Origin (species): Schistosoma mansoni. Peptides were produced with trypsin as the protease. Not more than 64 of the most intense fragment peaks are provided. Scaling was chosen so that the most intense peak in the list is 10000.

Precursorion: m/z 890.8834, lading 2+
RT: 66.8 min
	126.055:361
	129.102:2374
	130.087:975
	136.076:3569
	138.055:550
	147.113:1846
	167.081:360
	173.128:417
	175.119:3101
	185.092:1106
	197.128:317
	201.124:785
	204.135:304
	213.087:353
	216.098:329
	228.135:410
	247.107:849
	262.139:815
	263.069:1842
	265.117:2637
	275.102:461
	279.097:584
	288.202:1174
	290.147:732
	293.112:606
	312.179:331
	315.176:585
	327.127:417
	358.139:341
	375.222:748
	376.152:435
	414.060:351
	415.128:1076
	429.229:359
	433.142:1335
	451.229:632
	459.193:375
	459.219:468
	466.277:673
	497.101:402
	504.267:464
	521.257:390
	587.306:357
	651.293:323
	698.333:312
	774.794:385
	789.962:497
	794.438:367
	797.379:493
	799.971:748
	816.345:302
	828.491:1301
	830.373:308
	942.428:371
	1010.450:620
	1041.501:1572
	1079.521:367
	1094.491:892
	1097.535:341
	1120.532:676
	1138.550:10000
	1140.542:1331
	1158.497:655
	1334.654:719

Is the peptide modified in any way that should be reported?
Yes, the peptide bears oxidation on M10.

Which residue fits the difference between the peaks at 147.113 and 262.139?
The interval measures 115.026 and matches aspartate (D), residue mass 115.027.

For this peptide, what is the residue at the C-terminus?
Lysine, i.e. K.

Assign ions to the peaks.
y1-H2O	129.102
y1-NH3	130.087
Imm-Y	136.076
y1	147.113
y2	262.139
a2	265.117
b2-H2O	275.102
b2	293.112
y3	375.222
b3-H2O	376.152
y4	504.267
y5-CH4SO	587.306
y5	651.293
y7	942.428
y9-CH4SO	1094.491
y9	1158.497

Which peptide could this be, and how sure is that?
EYTTQTDYQM[+15.9949]ELDK
Reliability: 0.99

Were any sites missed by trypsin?
Missed cleavages: none.